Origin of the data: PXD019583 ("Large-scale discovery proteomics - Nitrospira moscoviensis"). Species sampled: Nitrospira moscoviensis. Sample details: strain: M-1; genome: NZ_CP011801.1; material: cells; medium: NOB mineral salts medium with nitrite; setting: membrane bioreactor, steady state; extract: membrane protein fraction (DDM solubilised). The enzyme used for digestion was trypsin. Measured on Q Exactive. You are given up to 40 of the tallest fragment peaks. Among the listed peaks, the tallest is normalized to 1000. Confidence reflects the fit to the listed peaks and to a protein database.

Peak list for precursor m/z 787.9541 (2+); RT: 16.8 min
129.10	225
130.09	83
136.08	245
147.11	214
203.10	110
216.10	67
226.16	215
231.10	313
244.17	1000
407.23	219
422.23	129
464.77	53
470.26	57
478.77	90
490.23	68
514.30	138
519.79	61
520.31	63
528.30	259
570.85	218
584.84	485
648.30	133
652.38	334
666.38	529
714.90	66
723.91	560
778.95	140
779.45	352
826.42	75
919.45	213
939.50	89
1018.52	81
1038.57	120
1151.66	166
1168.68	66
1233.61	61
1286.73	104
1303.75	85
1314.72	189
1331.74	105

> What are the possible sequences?
SSNRRIEIVLYPK, probability 99%

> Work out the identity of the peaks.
[(129.10, "y1-H2O"), (130.09, "y1-NH3"), (136.08, "imm. Y"), (147.11, "y1"), (226.16, "y2-H2O"), (244.17, "y2"), (407.23, "y3"), (422.23, "b7++"), (470.26, "b8-NH3++"), (478.77, "b8++"), (519.79, "b9-NH3++"), (520.31, "y4"), (528.30, "b9++"), (584.84, "b10++"), (666.38, "b11++"), (714.90, "b12++"), (778.95, "precursor-H2O++"), (779.45, "precursor-NH3++"), (826.42, "b7-NH3"), (939.50, "b8-NH3"), (1038.57, "b9-NH3"), (1151.66, "b10-NH3"), (1168.68, "b10"), (1303.75, "a11"), (1314.72, "b11-NH3"), (1331.74, "b11")]
Likely interfering peptide: TEISQVGTISANNDK [z=2] - b2 231.10, y4 490.23, y6 648.30, y9 919.45, y10 1018.52, y12 1233.61